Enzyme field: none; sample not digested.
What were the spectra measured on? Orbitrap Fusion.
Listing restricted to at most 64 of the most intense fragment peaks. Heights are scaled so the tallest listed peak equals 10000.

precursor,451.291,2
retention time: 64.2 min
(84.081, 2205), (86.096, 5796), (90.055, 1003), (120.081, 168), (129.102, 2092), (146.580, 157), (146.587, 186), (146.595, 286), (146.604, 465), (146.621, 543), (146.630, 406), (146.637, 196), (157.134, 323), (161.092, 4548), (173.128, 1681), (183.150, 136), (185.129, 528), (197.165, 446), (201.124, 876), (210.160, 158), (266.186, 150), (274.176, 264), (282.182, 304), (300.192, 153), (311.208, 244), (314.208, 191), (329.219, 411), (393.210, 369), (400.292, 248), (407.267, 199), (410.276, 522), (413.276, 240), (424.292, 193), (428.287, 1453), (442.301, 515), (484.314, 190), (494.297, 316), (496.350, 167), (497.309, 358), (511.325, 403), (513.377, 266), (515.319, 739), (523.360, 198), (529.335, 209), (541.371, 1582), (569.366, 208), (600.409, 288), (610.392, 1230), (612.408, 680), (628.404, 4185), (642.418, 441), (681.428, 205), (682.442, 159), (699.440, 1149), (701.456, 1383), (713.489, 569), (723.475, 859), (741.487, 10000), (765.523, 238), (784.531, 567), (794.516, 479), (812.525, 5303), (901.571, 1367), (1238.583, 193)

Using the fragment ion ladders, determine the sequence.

Precursor at m/z 451.291 and 2+, hence neutral mass 900.567 Da.

y series, C-terminal residue first, counted from water plus a proton (19.018):
y1 90.055: +71.037 = A
y2 161.092: +71.037 = A
y3 274.176: +113.084 = L/I
y(n) 701.456: +427.280 = a gap that this step does not resolve
Delta mass, final y ion to intact peptide (MH+): 200.12 = maybe L/I + S, or T + V; order not shown

b fragments, read from the N-terminus, starting with one proton (1.007):
b2 201.124: +200.117 = maybe L/I + S, or T + V; order not shown
b3 329.219: +128.095 = K
b4 428.287: +99.068 = V
b5 515.319: +87.032 = S
b6 628.404: +113.085 = L/I
b7 741.487: +113.083 = L/I
b8 812.525: +71.038 = A
(MH+ - H2O) less the final b ion: 71.04 = A

These steps get as far as (200.117 Da)KVSLLAA, leaving the gaps open. L is written for L/I.

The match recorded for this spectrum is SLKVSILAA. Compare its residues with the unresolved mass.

200.117 = SL (calculated 200.116)
Its calculated mass is 900.564 Da, and the precursor gives 900.567.

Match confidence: almost certain, 99%
Assigned peaks: y1 (90.055), y2 (161.092), y3 (274.176), y7 (701.456), b2 (201.124), b3 (329.219), b4 (428.287), b5 (515.319), b6 (628.404), b7 (741.487), b8 (812.525), b3-H2O (311.208), b4-H2O (410.276), b5-H2O (497.309), b6-H2O (610.392), b7-H2O (723.475), b8-H2O (794.516), a2 (173.128), a4 (400.292), a6 (600.409), a7 (713.489), a8 (784.531), p (901.571), int(LA-CO) (157.134), int(LA) (185.129), int(VSI-H2O) (282.182), int(VSI) (300.192), int(SIL) (314.208), int(VSIL) (413.276), immonium K-NH3 (84.081), immonium L/I (86.096)